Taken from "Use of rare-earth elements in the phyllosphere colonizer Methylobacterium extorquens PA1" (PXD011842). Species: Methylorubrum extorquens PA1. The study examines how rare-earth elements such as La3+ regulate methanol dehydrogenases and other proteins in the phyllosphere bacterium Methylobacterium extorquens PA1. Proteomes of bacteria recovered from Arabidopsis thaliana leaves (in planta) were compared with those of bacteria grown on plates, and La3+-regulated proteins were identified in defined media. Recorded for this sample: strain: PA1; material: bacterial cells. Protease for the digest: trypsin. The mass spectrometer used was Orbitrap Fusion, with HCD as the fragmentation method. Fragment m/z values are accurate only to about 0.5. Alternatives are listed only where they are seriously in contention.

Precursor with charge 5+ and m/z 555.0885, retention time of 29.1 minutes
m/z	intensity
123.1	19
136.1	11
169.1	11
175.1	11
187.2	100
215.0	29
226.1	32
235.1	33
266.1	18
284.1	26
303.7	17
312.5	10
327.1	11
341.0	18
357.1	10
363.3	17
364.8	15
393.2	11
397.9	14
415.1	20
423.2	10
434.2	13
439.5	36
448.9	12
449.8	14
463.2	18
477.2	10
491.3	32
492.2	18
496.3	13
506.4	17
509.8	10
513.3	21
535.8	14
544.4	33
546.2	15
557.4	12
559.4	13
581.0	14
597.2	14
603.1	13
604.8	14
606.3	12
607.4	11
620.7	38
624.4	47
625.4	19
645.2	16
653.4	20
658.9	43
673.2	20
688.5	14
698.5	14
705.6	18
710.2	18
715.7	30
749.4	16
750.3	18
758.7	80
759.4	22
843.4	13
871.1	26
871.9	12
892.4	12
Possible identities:
* TLPHQGAPGTAPQPPHVQPHVPAGDHK: 0.90
Bond coverage: 6 of 26
From protein: Sec-independent protein translocase protein TatA (tatA, A9W7L6)
Fragment ions: a2 (187.2) | b2 (215.0) | y2-H2O (266.1) | y2 (284.1) | y6 (624.4) | y6 M+1 (625.4) | y13²⁺ (710.2) | y14²⁺ (758.7) | y16²⁺ (871.1)